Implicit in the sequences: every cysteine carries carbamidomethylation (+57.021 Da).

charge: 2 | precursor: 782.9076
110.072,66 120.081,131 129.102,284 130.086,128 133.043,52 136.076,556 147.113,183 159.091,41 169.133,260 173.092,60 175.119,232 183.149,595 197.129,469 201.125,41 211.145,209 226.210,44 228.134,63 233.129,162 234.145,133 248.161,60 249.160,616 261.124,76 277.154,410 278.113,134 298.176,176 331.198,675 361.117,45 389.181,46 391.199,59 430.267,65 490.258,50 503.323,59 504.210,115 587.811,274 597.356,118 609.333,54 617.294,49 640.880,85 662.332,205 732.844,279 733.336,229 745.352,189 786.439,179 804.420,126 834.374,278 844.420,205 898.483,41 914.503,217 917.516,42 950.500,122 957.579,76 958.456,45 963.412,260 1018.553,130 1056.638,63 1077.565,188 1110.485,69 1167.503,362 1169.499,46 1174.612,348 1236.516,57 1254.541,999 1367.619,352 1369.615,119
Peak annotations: 147.113 -> y1 +K; 234.145 -> y2 +S; 331.198 -> y3 +P; 430.267 -> y4 +V; 786.439 -> y7 +DLQ; 914.503 -> y8 +Q; 1077.565 -> y9 +Y; 1174.612 -> y10 +P; 587.811 -> y10²⁺; 277.154 -> b2 +LY; 391.199 -> b3 +N; 129.102 -> y1-H2O; 130.086 -> y1-NH3; 249.160 -> a2; 389.181 -> int(PYQ); 504.210 -> int(PYQD); 617.294 -> int(PYQDL); 745.352 -> int(PYQDLQ); 136.076 -> imm. Y
Best match: LYNPYQDLQVPSK (almost certain)
Modified residues: none
Formula: C72H109N17O22
Precursor error: +4.7 ppm
Intensity explained: 39%
Cleavages seen: 9 of 12
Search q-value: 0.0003
Species: Solanum lycopersicum
Order not fixed by the main ion series: L1-Y2, D7-Q9
Further peaks fit a co-eluting peptide: TALSHVNNLIVGVTK (2+), giving 173.092 -> b2; 248.161 -> y2; 503.323 -> y5; 609.333 -> b6; 957.579 -> y9; 1056.638 -> y10

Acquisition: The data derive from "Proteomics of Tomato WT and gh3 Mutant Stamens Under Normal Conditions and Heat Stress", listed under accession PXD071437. This one is from Solanum lycopersicum. Conditions of this sample: strain: Micro-Tom; material: stamens from 10 mm floral buds. Digestion enzyme: trypsin. The data come from Q Exactive.